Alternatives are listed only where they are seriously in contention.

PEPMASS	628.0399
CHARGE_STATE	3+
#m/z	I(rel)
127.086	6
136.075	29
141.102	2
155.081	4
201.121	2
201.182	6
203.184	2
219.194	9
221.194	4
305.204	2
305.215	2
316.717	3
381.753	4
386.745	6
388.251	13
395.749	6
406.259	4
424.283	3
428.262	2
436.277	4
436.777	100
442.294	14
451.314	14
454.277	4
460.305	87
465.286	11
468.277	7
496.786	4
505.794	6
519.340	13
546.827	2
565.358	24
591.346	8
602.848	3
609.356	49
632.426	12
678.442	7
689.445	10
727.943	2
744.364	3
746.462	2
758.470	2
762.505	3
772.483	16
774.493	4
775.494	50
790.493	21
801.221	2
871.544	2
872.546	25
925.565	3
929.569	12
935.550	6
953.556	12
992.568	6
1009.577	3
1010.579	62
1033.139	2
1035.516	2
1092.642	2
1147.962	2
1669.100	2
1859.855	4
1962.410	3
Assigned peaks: 451.314 y(1) +K[iTRAQ8plex] | 565.358 y(2) +N | 678.442 y(3) +L | 775.494 y(4) +P | 388.251 y(4)^2+ | 872.546 y(5) +P | 436.777 y(5)^2+ | 929.569 y(6) +G | 465.286 y(6)^2+ | 406.259 b(1) +[iTRAQ8plex]-T | 519.340 b(2) +I | 632.426 b(3) +L | 689.445 b(4) +G | 790.493 b(5) +T | 953.556 b(6) +Y | 1010.579 b(7) +G | 758.470 y(4)-NH3 | 428.262 y(5)-NH3^2+ | 772.483 b(5)-H2O | 935.550 b(6)-H2O | 992.568 b(7)-H2O | 762.505 a(5) | 925.565 a(6) | 127.086 internal-GP-CO | 155.081 internal-GP | 136.075 imm Y | 305.215 intact tag
Putative peptide: [iTRAQ8plex]-TILGTYGPPLNK[iTRAQ8plex] (99%)
Explained intensity: 63%
Cleavages seen: 11 of 11
Precursor neutral mass: 1881.098 Da

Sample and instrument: Organism(s): Phaeodactylum tricornutum. Instrument used: LTQ Orbitrap Velos.